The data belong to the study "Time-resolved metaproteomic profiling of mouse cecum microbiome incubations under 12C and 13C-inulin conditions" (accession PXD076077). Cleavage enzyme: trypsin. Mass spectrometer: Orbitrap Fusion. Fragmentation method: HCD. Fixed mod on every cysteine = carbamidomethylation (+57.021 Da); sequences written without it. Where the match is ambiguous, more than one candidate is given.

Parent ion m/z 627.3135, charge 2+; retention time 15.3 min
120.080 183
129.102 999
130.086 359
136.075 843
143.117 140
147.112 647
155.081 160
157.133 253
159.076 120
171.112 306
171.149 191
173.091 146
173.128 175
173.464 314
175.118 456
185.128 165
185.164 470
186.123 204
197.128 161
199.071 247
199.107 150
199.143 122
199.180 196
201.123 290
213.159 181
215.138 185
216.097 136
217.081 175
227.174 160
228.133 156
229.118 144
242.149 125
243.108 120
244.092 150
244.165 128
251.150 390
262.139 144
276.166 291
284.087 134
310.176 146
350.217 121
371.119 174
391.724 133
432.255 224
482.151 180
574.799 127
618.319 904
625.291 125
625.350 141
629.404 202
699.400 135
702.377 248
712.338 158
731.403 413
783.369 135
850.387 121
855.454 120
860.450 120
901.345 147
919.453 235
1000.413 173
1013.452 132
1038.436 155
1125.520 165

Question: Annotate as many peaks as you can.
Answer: 129.102: y1-H2O+; 130.086: y1-NH3+; 136.075: Imm-Y; 147.112: y1+; 186.123: b2+; 244.092: GDA internal; 310.176: y2+; 783.369: y6+; 1125.520: y10+

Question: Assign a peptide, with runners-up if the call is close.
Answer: KGDAVVEMNYK
Certainty: very strong

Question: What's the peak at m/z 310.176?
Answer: The identity of the m/z 310.176 peak is y2+: the last 2 residues (YK), charge 1+.

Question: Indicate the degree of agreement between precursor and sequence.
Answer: m/z (calc) = 627.3134; error = +0.2 ppm.